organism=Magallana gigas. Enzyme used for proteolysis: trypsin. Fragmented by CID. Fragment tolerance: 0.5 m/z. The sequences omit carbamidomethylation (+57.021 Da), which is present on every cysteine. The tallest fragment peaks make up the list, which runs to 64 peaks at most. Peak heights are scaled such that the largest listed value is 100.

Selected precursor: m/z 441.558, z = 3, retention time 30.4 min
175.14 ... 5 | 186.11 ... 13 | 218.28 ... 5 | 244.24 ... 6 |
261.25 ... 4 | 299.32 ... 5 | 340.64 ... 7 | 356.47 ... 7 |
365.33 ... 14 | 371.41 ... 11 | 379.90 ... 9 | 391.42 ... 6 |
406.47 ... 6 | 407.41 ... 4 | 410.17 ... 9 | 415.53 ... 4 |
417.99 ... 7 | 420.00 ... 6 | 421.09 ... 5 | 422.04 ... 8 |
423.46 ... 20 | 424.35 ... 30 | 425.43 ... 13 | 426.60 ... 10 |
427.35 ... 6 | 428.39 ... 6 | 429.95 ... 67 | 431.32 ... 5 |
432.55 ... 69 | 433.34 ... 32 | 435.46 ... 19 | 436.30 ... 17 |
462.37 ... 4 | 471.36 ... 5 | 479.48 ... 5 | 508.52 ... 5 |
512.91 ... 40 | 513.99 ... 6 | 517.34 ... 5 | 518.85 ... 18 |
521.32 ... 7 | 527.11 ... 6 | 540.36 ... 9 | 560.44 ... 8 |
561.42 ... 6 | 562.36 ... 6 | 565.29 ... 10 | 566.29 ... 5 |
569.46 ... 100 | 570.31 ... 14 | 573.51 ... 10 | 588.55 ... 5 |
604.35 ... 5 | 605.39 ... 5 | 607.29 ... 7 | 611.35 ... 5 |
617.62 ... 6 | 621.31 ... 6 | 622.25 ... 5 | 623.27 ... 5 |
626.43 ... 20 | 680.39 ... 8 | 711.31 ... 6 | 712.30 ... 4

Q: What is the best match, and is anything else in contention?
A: {"ANIKSEDEAFAK": 0.99}

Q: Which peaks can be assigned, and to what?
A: y2 = 218.28, y3 = 365.33, y4 = 436.30, y5 = 565.29, y6 = 680.39, y9++ = 512.91, y10++ = 569.46, y11++ = 626.43, b2 = 186.11, b7++ = 379.90, y10-H2O++ = 560.44, y5 iso1 = 566.29